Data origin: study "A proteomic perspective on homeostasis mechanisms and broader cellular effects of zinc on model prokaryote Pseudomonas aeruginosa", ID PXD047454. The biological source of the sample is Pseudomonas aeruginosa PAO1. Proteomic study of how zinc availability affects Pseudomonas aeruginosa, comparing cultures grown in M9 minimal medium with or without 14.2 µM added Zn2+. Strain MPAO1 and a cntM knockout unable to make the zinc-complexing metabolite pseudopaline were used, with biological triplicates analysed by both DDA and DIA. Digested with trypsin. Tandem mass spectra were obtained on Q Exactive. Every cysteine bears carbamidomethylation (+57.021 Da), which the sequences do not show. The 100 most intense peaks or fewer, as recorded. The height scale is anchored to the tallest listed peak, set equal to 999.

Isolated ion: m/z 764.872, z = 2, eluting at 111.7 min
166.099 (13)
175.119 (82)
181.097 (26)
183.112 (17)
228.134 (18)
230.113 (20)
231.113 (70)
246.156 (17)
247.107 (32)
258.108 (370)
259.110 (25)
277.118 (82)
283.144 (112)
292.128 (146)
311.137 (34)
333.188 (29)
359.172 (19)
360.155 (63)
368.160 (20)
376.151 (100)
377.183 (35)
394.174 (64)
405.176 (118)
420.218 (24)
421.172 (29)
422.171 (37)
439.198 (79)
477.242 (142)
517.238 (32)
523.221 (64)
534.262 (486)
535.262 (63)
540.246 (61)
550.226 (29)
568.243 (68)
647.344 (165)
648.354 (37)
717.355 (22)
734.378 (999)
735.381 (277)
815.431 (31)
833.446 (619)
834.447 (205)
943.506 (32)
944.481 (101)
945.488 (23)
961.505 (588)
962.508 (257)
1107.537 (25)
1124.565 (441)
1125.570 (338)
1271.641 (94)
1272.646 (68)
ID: GAEFYQVSLGGSSAR
Posterior probability: 99%
PTMs: none | Calculated mass: 1527.7318 Da | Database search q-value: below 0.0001 | Protein match: Sulfite reductase (cysI, Q9I2Q7) | Protein's organism: Pseudomonas aeruginosa | Measured neutral mass: 1527.729 Da | Stretches of unproven order: G1-E3
Interpreted peaks: 175.119 y1, 228.134 internal QV, 230.113 a3, 246.156 y2, 258.108 b3, 259.110 internal EF-H2O, 277.118 internal EF, 283.144 internal FY-CO, 292.128 internal YQ, 311.137 internal FY, 333.188 y3, 377.183 a4, 405.176 b4, 420.218 y4, 439.198 internal FYQ, 477.242 y5, 517.238 y6-NH3, 534.262 y6, 535.262 y6 iso1, 540.246 a5, 550.226 b5-H2O, 568.243 b5, 647.344 y7, 717.355 y8-NH3, 734.378 y8, 735.381 y8 iso1, 815.431 y9-H2O, 833.446 y9, 834.447 y9 iso1, 944.481 y10-NH3, 945.488 y10-NH3 iso1, 961.505 y10, 962.508 y10 iso1, 1107.537 y11-NH3, 1124.565 y11, 1125.570 y11 iso1, 1271.641 y12, 1272.646 y12 iso1